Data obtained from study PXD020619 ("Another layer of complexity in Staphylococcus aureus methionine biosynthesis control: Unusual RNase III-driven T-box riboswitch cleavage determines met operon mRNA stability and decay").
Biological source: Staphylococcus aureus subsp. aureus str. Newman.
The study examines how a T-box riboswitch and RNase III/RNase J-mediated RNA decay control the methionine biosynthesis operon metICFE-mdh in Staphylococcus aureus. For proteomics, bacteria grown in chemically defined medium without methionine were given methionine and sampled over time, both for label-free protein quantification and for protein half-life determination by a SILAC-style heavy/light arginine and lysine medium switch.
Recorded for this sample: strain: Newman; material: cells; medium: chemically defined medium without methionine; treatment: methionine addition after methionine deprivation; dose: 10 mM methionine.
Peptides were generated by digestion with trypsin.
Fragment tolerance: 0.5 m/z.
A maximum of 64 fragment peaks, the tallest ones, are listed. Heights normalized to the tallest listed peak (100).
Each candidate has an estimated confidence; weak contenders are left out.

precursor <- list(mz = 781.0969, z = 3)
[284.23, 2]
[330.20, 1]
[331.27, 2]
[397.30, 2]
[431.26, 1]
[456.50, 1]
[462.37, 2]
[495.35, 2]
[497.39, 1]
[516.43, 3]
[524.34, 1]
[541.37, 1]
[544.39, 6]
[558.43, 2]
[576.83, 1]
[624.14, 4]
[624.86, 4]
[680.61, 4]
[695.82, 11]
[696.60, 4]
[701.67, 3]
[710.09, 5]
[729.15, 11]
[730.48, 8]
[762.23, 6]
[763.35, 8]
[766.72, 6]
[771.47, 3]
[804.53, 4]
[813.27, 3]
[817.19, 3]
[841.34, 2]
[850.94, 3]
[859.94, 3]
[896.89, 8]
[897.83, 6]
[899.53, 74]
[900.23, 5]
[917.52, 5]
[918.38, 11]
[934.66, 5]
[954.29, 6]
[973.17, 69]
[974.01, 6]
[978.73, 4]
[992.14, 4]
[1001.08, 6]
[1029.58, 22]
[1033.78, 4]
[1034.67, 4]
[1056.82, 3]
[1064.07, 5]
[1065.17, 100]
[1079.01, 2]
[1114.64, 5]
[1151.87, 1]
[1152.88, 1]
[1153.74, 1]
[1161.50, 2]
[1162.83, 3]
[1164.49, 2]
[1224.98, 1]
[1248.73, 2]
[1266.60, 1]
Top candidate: IVALFPEAVEGQENQLLNTKK 90%
Modified residues: none
Chemical formula: C105H173N27O33
Calculated mass: 2340.2689 Da
Matched intensity: 60%
Bonds covered: 8 of 20
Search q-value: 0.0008
Protein: Formate dehydrogenase (NWMN_0121, A0A0H3KDH5)
Protein positions: 3-23
Precursor neutral mass: 2340.269 Da
Labelled peaks:
- b3, 284.23
- b5, 544.39
- y12++, 701.67
- b15-H2O++, 804.53
- b8, 841.34
- y15++, 850.94
- y16++, 899.53
- b17-H2O++, 917.52
- y17++, 973.17
- y18++, 1029.58
- y19++, 1065.17
- y20++, 1114.64